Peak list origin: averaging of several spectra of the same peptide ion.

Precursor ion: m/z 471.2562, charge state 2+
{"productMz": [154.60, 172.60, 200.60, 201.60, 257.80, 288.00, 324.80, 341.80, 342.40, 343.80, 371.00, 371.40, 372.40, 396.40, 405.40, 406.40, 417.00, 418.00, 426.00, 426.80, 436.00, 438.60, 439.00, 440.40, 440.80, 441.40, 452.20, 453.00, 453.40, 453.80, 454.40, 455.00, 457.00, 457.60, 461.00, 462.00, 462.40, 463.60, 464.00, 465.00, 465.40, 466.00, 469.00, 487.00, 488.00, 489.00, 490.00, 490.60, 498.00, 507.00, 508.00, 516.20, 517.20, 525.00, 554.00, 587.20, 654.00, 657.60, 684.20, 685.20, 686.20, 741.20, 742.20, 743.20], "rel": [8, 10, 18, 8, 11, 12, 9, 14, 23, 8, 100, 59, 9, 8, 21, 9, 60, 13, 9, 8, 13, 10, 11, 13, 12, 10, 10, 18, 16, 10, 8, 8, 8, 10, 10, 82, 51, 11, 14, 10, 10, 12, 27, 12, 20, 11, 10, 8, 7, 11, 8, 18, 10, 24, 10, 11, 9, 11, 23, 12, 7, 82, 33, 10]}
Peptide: AEGPAVERL (0.99)
Matched intensity: 45%
Cleavages seen: 6 of 8
Residues the ladder does not order: A1-E2, R8-L9
Ion assignments:
| m/z | ion |
|---|---|
| 371.00 | y7²⁺ |
| 462.00 | p-H2O²⁺ |
| 741.20 | y7 |
| 417.00 | y3 |
| 742.20 | y7+i |
| 525.00 | b6 |
| 684.20 | y6 |
| 516.20 | y4 |
| 418.00 | y3+i |
| 685.20 | y6+i |
| 288.00 | y2 |
| 507.00 | b6-H2O |
| 587.20 | y5 |
| 257.80 | b3 |
| 654.00 | b7 |
| 426.00 | b5 |
| 498.00 | y4-H2O |

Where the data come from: The sample was taken from Danio rerio. Precursor fragmentation: CID. The fragment scans are low resolution (about ±0.5 m/z).